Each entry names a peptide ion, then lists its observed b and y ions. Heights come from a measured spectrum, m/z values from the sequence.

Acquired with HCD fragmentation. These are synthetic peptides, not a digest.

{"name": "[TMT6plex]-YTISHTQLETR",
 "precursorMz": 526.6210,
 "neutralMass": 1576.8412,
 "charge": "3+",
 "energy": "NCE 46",
 "peak_list": [[175.119, 45, "y1"], [276.167, 61, "y2"], [393.234, 59, "b1"], [405.209, 9, "y3"], [416.232, 3, "b5++"], [466.756, 8, "b6++"], [494.281, 100, "b2"], [518.293, 16, "y4"], [607.365, 41, "b3"], [646.352, 16, "y5"], [694.397, 48, "b4"], [747.400, 23, "y6"], [831.456, 1, "b5"], [884.458, 3, "y7"], [971.490, 3, "y8"]]}

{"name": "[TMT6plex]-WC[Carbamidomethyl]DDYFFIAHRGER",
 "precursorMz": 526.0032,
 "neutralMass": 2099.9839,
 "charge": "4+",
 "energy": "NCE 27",
 "peak_list": [[175.119, 5, "y1"], [327.675, 2, "y5++"], [329.182, 4, "y8+++"], [363.194, 11, "y6++"], [378.205, 7, "y9+++"], [416.250, 6, "b1"], [419.736, 31, "y7++"], [432.560, 3, "y10+++"], [493.270, 100, "y8++"], [566.804, 96, "y9++"], [576.280, 10, "b2"], [648.336, 22, "y10++"], [691.307, 6, "b3"], [705.849, 7, "y11++"], [763.363, 3, "y12++"], [806.334, 32, "b4"], [969.397, 12, "b5"], [1116.466, 2, "b6"]]}

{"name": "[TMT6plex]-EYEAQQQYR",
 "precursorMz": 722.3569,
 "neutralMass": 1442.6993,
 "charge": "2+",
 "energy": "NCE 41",
 "peak_list": [[175.119, 18, "y1"], [338.182, 4, "y2"], [359.213, 22, "b1"], [466.241, 3, "y3"], [522.276, 10, "b2"], [594.299, 3, "y4"], [651.319, 32, "b3"], [722.356, 100, "b4"], [793.395, 18, "y6"], [850.414, 20, "b5"], [922.438, 7, "y7"], [978.473, 10, "b6"], [1085.501, 19, "y8"], [1106.532, 4, "b7"]]}

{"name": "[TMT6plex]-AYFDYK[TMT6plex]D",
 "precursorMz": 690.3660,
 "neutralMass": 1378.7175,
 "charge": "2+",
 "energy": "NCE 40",
 "peak_list": [[301.207, 98, "b1"], [464.271, 56, "b2"], [491.303, 30, "y2"], [611.339, 19, "b3"], [623.847, 7, "b6++"], [654.366, 76, "y3"], [726.366, 100, "b4"], [769.393, 17, "y4"], [889.429, 13, "b5"], [916.461, 14, "y5"], [1079.525, 10, "y6"]]}

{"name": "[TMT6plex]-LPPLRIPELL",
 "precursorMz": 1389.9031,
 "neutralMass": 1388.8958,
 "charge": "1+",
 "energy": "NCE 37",
 "peak_list": [[245.186, 2, "y2"], [343.254, 100, "b1"], [440.307, 28, "b2"], [471.281, 11, "y4"], [537.360, 2, "b3"], [584.365, 4, "y5"], [650.444, 11, "b4"], [740.466, 8, "y6"], [806.545, 54, "b5"], [919.629, 12, "b6"], [950.603, 5, "y8"], [1047.656, 38, "y9"], [1145.724, 32, "b8"], [1258.808, 5, "b9"]]}

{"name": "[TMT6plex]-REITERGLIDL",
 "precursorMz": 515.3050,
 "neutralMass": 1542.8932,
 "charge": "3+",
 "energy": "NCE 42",
 "peak_list": [[132.102, 100, "y1"], [193.639, 46, "b1++"], [247.129, 79, "y2"], [258.161, 61, "b2++"], [314.703, 7, "b3++"], [365.226, 11, "b4++"], [429.748, 32, "b5++"], [473.297, 7, "y4"], [507.798, 25, "b6++"], [536.309, 50, "b7++"], [592.851, 54, "b8++"], [649.393, 21, "b9++"], [686.420, 14, "y6"], [706.907, 29, "b10++"], [815.462, 7, "y7"], [858.488, 14, "b5"], [916.510, 18, "y8"], [1029.594, 7, "y9"], [1158.636, 7, "y10"]]}

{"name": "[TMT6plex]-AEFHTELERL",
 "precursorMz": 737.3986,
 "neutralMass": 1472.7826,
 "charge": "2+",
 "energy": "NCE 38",
 "peak_list": [[132.102, 3, "y1"], [288.203, 51, "y2"], [301.207, 42, "b1"], [408.216, 44, "b5++"], [417.246, 23, "y3"], [430.250, 100, "b2"], [472.737, 78, "b6++"], [529.279, 36, "b7++"], [530.330, 44, "y4"], [577.318, 60, "b3"], [587.299, 4, "y9++"], [593.801, 31, "b8++"], [659.372, 20, "y5"], [671.851, 47, "b9++"], [714.377, 47, "b4"], [760.420, 27, "y6"], [815.425, 19, "b5"], [897.479, 29, "y7"], [944.468, 35, "b6"], [1044.547, 38, "y8"], [1057.552, 10, "b7"], [1173.590, 25, "y9"], [1186.594, 22, "b8"]]}

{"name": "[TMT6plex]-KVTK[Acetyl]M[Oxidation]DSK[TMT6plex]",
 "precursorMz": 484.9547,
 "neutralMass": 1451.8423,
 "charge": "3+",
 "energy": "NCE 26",
 "peak_list": [[363.189, 32, "y4++"], [364.747, 9, "b4++"], [376.276, 52, "y1"], [438.265, 35, "b5++"], [448.241, 64, "y5++"], [457.334, 84, "b2"], [463.308, 61, "y2"], [495.778, 20, "b6++"], [498.765, 44, "y6++"], [558.381, 38, "b3"], [578.335, 100, "y3"], [725.370, 70, "y4"], [728.487, 34, "b4"]]}

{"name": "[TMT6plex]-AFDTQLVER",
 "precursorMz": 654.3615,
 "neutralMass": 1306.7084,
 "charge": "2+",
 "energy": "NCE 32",
 "peak_list": [[175.119, 77, "y1"], [301.207, 30, "b1"], [304.162, 6, "y2"], [403.230, 6, "y3"], [448.276, 12, "b2"], [516.314, 6, "y4"], [563.303, 94, "b3"], [644.373, 6, "y5"], [664.350, 14, "b4"], [745.420, 100, "y6"], [792.409, 64, "b5"], [860.447, 14, "y7"], [905.493, 45, "b6"], [1004.561, 22, "b7"], [1007.516, 28, "y8"], [1133.604, 27, "b8"]]}

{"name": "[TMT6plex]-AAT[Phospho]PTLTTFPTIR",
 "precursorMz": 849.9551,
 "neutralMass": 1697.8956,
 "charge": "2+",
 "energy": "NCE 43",
 "peak_list": [[175.119, 73, "y1"], [288.203, 18, "y2"], [301.207, 100, "b1"], [372.244, 53, "b2"], [486.303, 32, "y4"], [633.372, 17, "y5"], [734.420, 10, "y6"], [835.467, 10, "y7"], [948.551, 6, "y8"], [1146.652, 37, "y10"]]}

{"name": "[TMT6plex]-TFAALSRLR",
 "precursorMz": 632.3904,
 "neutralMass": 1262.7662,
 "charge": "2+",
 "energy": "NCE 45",
 "peak_list": [[175.119, 100, "y1"], [288.203, 27, "y2"], [331.218, 57, "b1"], [444.304, 7, "y3"], [467.285, 10, "y8++"], [478.286, 45, "b2"], [488.793, 11, "b7++"], [531.336, 9, "y4"], [549.323, 80, "b3"], [620.361, 96, "b4"], [733.445, 37, "b5"], [786.494, 5, "y7"], [820.477, 19, "b6"], [933.563, 16, "y8"]]}

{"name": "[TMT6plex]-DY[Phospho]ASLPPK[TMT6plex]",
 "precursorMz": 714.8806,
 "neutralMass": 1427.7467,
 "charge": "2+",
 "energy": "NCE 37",
 "peak_list": [[345.197, 16, "b1"], [376.276, 41, "y1"], [473.328, 26, "y2"], [570.381, 100, "y3"], [588.227, 7, "b2"], [659.264, 10, "b3"], [683.465, 6, "y4"], [746.296, 22, "b4"], [770.497, 4, "y5"], [841.534, 2, "y6"], [859.380, 32, "b5"], [956.433, 3, "b6"], [1084.564, 2, "y7"]]}

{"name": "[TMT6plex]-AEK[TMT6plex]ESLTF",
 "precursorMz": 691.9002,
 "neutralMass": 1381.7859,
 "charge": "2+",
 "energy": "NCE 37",
 "peak_list": [[166.086, 6, "y1"], [267.134, 14, "y2"], [301.207, 18, "b1"], [430.250, 22, "b2"], [458.779, 51, "b4++"], [502.295, 100, "b5++"], [558.837, 92, "b6++"], [609.361, 65, "b7++"], [787.508, 2, "b3"], [916.550, 5, "b4"], [953.551, 9, "y6"], [1003.582, 6, "b5"], [1082.593, 9, "y7"], [1116.667, 2, "b6"]]}